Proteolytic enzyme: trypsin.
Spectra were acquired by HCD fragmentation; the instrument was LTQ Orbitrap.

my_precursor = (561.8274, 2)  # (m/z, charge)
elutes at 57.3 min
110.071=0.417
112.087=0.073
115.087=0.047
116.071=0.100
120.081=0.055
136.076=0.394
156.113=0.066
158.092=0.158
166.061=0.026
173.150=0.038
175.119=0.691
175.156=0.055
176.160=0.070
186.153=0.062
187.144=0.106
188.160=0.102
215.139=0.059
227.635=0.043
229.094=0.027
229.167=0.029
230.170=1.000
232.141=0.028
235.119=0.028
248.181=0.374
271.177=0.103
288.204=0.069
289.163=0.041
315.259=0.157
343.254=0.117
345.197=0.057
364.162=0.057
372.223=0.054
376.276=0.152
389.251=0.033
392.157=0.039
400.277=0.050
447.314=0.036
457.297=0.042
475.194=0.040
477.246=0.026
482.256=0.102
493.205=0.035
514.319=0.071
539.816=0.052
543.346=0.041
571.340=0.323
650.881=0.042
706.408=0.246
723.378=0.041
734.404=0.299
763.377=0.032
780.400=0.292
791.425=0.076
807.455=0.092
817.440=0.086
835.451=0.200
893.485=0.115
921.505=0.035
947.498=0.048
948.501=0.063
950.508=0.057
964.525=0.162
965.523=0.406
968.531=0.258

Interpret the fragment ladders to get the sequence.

Precursor: m/z 561.8274; charge: 2+; neutral mass: 1121.640 Da.

y series from the C-terminal end, starting value H2O + H+ (19.018):
y1 175.119: +156.101 = R
y2 288.204: +113.085 = L/I
y3 389.251: +101.047 = T
y 723.378: +334.127 = a gap, not read here
y 780.400: +57.022 = G
Remainder from the last y ion to MH+: 342.25 = L/I with the terminal +229.16

b series | from N-terminus | start H+ (1.007):
b1 343.254: +342.247 = L/I with the terminal +229.16
b2 400.277: +57.023 = G
b3 457.297: +57.020 = G
b4 514.319: +57.022 = G
b5 571.340: +57.021 = G
b6 734.404: +163.064 = Y
b7 835.451: +101.047 = T
Final b -> MH+ less water: 269.19 = a gap that could be L/I + R

So the match is (+229.16)-LGGGGYTIR, and its mass works out to 1121.640 Da. The steps do not tell L from I, so the letters chosen there are not shown by the ladders.

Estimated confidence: 99%
Labelled peaks: 175.119 (y1 +R) | 288.204 (y2 +I) | 389.251 (y3 +T) | 723.378 (y7) | 780.400 (y8 +G) | 343.254 (b1 +(+229.16)-L) | 400.277 (b2 +G) | 457.297 (b3 +G) | 514.319 (b4 +G) | 571.340 (b5 +G) | 734.404 (b6 +Y) | 835.451 (b7 +T) | 158.092 (y1-NH3) | 271.177 (y2-NH3) | 372.223 (y3-NH3) | 763.377 (y8-NH3) | 817.440 (b7-H2O) | 315.259 (a1) | 543.346 (a5) | 706.408 (a6) | 807.455 (a7) | 229.094 (internal-GGGG) | 112.087 (immonium R-NH3) | 136.076 (immonium Y) | 230.170 (intact tag)